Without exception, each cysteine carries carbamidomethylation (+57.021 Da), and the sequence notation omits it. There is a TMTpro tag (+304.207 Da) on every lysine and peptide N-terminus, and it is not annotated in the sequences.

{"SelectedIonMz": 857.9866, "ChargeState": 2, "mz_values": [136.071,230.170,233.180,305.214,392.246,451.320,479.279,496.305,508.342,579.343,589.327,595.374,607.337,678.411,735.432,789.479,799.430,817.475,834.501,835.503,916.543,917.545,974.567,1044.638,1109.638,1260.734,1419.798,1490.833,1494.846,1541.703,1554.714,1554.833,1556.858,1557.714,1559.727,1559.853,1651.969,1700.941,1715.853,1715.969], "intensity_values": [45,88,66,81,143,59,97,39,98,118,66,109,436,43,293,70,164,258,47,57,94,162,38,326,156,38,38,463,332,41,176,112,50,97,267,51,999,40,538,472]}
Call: SSQPLVGM(+15.99)SGK (0.99)
Calculated monoisotopic mass: 1713.9581 Da
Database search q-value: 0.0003
Protein match: Myotubularin (MTM1, A0A9F2KT80)
Location: 242-252
Neutral mass: 1713.959 Da
Peak identities: y1 = 451.320, y2 = 508.342, y3 = 595.374, y5 = 799.430, b1 = 392.246, b2 = 479.279, b3 = 607.337, b5 = 817.475, b6 = 916.543, y4-CH4SO = 678.411, y5-CH4SO = 735.432, y6-CH4SO = 834.501, y8-CH4SO = 1044.638, b3-H2O = 589.327, a3 = 579.343, a5 = 789.479, tag ion = 305.214

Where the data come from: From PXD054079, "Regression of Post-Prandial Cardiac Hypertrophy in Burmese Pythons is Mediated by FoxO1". Sample source (organism): Python bivittatus. Sample details: material: heart ventricle tissue; mixed: pooled feeding timepoints (TMT multiplex). The peptides result from digestion with trypsin. The mass spectrometer used for acquisition was Q Exactive HF-X. Where isotope peaks gave a fragment's charge, it was converted to its singly charged m/z.